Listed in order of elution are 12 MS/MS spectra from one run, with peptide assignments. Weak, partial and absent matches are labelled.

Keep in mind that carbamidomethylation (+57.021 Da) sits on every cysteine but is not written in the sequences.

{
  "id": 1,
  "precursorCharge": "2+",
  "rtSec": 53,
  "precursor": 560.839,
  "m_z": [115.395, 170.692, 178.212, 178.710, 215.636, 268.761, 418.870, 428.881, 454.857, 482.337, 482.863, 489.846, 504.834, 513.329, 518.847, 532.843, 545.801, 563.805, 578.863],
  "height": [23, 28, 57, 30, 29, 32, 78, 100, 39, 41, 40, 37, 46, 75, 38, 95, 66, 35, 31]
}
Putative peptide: LRLVVNNHR (less likely)
Fragment ions: b4 = 482.337

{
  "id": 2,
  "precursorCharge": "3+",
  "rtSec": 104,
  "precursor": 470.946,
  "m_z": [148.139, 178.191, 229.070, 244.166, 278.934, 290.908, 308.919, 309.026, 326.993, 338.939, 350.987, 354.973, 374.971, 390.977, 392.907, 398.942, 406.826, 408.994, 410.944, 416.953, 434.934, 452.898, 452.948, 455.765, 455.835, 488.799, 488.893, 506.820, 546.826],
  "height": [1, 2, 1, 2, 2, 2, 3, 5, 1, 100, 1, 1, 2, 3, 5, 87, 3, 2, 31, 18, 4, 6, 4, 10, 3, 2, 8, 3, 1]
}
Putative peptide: not identified

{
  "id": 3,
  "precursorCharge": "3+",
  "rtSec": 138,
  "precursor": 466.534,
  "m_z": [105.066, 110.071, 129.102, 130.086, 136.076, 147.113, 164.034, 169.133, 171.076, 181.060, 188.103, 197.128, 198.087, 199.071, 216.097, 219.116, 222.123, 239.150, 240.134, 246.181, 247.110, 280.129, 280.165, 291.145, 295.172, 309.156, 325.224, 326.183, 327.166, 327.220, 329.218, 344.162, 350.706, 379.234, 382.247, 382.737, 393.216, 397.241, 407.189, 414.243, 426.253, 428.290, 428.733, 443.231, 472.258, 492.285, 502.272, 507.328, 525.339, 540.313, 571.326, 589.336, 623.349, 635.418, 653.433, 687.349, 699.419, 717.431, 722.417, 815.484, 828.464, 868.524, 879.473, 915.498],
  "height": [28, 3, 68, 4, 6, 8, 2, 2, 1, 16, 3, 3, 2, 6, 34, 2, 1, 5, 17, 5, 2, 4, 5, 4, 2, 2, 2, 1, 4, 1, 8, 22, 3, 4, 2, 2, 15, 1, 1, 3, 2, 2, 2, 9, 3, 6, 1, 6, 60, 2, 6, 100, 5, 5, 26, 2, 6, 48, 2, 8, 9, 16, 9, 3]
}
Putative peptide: not identified

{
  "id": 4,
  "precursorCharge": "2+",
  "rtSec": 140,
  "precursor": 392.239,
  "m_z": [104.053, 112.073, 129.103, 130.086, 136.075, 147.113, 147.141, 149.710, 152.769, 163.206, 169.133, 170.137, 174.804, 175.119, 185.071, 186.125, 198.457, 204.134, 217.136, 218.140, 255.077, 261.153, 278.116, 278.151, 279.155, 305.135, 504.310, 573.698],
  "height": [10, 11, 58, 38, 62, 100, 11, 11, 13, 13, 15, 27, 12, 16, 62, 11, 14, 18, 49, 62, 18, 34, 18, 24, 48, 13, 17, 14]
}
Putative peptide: no confident match

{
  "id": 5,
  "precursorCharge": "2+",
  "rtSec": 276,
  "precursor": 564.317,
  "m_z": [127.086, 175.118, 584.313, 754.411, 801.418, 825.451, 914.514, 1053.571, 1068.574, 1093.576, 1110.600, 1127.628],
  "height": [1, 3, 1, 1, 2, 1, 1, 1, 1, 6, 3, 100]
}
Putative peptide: unidentified

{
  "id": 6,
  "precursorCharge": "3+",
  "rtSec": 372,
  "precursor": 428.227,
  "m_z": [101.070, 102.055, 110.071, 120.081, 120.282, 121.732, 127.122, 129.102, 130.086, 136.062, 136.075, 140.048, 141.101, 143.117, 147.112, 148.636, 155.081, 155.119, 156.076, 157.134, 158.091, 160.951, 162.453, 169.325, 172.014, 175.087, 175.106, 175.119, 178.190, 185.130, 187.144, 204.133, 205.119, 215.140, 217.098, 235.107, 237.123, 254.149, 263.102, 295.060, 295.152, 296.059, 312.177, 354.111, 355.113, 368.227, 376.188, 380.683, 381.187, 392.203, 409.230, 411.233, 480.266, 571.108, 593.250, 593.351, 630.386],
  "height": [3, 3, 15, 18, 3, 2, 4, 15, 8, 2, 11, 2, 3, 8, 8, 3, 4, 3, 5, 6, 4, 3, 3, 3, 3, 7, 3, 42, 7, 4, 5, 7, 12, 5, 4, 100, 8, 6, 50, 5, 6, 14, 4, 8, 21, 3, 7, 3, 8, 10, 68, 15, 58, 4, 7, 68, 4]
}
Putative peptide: unknown

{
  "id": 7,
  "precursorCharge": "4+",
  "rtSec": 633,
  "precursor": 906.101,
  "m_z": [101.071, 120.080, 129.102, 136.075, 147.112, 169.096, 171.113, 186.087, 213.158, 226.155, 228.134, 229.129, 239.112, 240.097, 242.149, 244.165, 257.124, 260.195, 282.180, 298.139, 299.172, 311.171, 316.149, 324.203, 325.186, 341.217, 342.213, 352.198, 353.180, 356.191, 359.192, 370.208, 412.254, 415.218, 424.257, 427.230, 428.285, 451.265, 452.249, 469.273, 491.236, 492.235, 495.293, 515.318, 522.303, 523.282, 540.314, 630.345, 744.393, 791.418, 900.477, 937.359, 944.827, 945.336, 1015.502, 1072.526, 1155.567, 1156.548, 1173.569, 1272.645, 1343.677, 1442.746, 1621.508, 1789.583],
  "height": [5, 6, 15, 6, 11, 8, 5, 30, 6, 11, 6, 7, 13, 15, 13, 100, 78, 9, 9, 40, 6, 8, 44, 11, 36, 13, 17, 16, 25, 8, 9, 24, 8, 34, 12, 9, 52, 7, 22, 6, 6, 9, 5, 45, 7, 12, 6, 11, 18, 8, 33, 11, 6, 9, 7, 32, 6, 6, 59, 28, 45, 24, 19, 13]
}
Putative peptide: unidentified

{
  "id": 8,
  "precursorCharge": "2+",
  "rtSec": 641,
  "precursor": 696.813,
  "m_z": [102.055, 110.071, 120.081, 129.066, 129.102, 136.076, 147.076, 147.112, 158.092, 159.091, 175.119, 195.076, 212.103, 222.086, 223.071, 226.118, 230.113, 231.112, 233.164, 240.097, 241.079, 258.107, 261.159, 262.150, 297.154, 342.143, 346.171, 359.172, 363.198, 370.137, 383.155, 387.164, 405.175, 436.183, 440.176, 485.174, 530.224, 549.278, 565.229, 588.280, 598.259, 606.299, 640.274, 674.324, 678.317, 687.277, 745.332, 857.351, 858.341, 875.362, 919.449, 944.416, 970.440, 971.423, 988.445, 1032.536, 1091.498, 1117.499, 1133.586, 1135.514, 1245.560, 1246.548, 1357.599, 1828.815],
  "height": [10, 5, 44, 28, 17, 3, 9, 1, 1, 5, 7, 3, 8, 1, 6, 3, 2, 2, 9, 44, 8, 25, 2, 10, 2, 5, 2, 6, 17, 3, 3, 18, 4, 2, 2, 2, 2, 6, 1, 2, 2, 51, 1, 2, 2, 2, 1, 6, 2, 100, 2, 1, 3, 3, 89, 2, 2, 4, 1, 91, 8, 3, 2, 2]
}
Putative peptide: unidentified

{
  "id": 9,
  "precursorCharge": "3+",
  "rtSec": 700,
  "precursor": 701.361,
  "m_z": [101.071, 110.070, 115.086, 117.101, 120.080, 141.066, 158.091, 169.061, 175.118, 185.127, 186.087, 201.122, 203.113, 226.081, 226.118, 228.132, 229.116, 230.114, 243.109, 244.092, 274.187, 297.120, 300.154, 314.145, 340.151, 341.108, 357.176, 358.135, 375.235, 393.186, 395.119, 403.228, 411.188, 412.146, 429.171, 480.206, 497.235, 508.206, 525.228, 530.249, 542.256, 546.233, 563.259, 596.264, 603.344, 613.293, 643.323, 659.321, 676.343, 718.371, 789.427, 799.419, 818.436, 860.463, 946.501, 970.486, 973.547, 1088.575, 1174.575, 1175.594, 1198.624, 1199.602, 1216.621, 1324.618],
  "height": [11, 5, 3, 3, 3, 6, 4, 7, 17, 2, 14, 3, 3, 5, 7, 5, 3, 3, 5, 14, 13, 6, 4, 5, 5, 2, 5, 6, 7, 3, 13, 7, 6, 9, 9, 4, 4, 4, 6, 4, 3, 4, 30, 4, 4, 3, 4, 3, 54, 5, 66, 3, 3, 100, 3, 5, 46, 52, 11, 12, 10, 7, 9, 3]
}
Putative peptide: no reliable match
Seems to contain ions of: ANQDLALLCEVR/2 at m/z 701.36, with y1 = 175.118, b2 = 186.087, y2 = 274.187, b3 = 314.145, y3 = 403.228, b4 = 429.171, b5 = 542.256, y4 = 563.259, b6 = 613.293, y5 = 676.343, y6 = 789.427, y7 = 860.463, y8 = 973.547, y9 = 1088.575

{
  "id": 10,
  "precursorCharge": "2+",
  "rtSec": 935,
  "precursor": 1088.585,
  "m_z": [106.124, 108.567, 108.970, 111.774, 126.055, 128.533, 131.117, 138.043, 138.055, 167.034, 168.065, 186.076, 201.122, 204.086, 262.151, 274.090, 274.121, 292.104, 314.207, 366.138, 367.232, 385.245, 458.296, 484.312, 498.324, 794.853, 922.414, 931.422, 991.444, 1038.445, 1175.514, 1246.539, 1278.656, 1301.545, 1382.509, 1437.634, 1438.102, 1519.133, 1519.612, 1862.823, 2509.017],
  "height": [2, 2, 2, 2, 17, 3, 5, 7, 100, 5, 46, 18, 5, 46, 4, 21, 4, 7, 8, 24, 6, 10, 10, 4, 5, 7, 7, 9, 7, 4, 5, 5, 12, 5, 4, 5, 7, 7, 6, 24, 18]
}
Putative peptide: no confident match

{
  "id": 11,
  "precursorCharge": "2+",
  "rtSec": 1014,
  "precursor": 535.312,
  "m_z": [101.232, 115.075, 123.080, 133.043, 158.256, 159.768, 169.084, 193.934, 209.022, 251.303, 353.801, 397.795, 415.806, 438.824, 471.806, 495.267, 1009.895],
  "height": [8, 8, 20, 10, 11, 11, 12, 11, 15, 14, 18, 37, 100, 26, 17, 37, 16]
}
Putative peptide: no reliable match

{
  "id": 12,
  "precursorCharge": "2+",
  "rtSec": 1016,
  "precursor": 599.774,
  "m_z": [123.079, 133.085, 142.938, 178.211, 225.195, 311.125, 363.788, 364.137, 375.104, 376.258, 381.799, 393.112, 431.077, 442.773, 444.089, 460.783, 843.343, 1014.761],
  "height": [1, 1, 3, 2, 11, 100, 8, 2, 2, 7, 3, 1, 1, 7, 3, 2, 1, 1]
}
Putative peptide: not identified

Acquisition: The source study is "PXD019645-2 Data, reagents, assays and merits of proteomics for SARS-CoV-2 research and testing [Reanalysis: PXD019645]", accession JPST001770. The study provides deep-scale proteomes of cell lines used in SARS-CoV-2 research (Calu-3, Caco-2, ACE2-transfected A549 and Vero E6) and follows proteome changes in Vero E6 cells on viral infection. It also builds spectral libraries for DIA and PRM assays of SARS-CoV-2 proteins. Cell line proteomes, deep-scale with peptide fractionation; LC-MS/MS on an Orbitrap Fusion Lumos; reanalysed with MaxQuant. Digestion: trypsin. Mass spectrometer used: Orbitrap Fusion Lumos.